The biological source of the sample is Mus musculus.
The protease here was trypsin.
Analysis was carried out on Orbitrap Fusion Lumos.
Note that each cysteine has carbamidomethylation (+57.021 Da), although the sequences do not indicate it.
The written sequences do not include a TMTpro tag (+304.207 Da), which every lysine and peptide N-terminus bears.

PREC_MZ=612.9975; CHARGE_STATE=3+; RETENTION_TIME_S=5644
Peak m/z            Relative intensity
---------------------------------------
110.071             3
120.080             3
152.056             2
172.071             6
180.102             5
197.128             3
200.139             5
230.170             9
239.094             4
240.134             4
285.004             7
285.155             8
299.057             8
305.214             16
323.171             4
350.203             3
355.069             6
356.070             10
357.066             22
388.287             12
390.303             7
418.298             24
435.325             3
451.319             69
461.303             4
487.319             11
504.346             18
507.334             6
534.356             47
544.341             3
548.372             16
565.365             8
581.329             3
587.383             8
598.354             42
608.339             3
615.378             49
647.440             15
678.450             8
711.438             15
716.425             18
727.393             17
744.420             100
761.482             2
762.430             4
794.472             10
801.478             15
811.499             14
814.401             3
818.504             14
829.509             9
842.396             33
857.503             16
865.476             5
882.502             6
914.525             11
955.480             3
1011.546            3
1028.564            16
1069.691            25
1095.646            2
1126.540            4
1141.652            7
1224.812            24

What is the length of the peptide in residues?
10 residues long.

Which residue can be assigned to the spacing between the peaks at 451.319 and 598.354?
For a gap of 147.035, the match is methionine (M) with oxidation, with residue mass 147.035.

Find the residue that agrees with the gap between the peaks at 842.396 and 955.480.
Gap of 113.084 observed, consistent with residue mass 113.084 for leucine or isoleucine (L/I).

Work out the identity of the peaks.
{"451.319": "y1+", "598.354": "y2+", "711.438": "y3+", "882.502": "y5+", "418.298": "b1+", "842.396": "b4+", "955.480": "b5+", "1126.540": "b7+", "534.356": "y2-CH4SO+", "581.329": "y2-NH3+", "647.440": "y3-CH4SO+", "761.482": "y4-CH4SO+", "818.504": "y5-CH4SO+", "865.476": "y5-NH3+", "487.319": "b2-H3PO4+", "615.378": "b3-H3PO4+", "744.420": "b4-H3PO4+", "857.503": "b5-H3PO4+", "914.525": "b6-H3PO4+", "1028.564": "b7-H3PO4+", "1141.652": "b8-H3PO4+", "390.303": "a1+", "814.401": "a4+", "172.071": "GN internal", "285.155": "IGN internal", "305.214": "intact tag"}

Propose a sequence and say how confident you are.
1. IS(ph)QEIGNLM(ox)K	0.99